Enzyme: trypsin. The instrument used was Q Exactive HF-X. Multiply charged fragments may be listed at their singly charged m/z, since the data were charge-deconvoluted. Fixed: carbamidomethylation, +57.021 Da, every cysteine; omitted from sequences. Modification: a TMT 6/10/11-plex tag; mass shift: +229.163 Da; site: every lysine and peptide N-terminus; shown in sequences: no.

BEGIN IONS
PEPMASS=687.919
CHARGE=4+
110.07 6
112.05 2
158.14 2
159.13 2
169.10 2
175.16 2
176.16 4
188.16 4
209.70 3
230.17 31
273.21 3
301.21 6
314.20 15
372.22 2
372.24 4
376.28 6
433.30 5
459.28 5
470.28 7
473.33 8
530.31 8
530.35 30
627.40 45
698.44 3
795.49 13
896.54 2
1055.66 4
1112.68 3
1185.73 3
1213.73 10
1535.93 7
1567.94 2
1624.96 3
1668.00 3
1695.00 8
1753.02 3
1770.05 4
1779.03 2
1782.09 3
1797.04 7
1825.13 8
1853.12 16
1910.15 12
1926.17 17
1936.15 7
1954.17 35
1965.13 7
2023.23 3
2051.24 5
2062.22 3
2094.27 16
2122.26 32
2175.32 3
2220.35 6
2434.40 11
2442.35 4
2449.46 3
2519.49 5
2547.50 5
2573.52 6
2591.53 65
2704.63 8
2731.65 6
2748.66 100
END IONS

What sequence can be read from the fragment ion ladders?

The precursor's neutral mass is 2747.647 Da, given m/z 687.919 and charge 4+.

The y series is read from the C-terminus and starts from water plus a proton (19.018):
y1 376.28: +357.26 = K(+229.16)
y2 433.30: +57.02 = G
y3 530.35: +97.05 = P
y4 627.40: +97.05 = P
y5 698.44: +71.04 = A
y6 795.49: +97.05 = P
y7 896.54: +101.05 = T
y(n) 1535.93: +639.39 = an open gap
Last y -> MH+ (whole peptide): 1212.72 = an open gap

b-ion ladder, read starting at the N-terminus, from a single proton (1.007):
b1 301.21: +300.20 = A with the terminal +229.16
b2 372.24: +71.03 = A
b3 459.28: +87.04 = S
b4 530.31: +71.03 = A
b(n) 1055.66: +525.35 = an open gap
b(n) 1112.68: +57.02 = G
b(n) 1213.73: +101.05 = T
b(n) 1782.09: +568.36 = an open gap
b(n) 1853.12: +71.03 = A
b(n) 1954.17: +101.05 = T
b(n) 2051.24: +97.07 = P
b(n) 2122.26: +71.02 = A

The steps fix AASA(525.35 Da)GT(568.36 Da)ATPAPPGK, where a mass stands for residues that they leave open.

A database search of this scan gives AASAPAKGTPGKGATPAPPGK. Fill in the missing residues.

PAK(+229.16) weighs 525.348, for the gap of 525.35.
PGK(+229.16)G weighs 568.354, for the gap of 568.36.
Peptide mass: 2747.647 Da (calculated).

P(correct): 0.99
Peak annotations:
| m/z | ion |
|---|---|
| 376.28 | y1 +K |
| 433.30 | y2 +G |
| 530.35 | y3 +P |
| 627.40 | y4 +P |
| 314.20 | y4²⁺ |
| 698.44 | y5 +A |
| 795.49 | y6 +P |
| 896.54 | y7 +T |
| 1535.93 | y12 |
| 301.21 | b1 +A |
| 372.24 | b2 +A |
| 459.28 | b3 +S |
| 530.31 | b4 +A |
| 1055.66 | b7 +PAK |
| 1112.68 | b8 +G |
| 1213.73 | b9 +T |
| 1782.09 | b13 |
| 1853.12 | b14 +A |
| 1954.17 | b15 +T |
| 2051.24 | b16 +P |
| 2122.26 | b17 +A |
| 1936.15 | b15-H2O |
| 273.21 | a1 |
| 1185.73 | a9 |
| 1825.13 | a14 |
| 1926.17 | a15 |
| 2023.23 | a16 |
| 2094.27 | a17 |
| 2748.66 | precursor |
| 169.10 | int. AP |
| 230.17 | intact tag |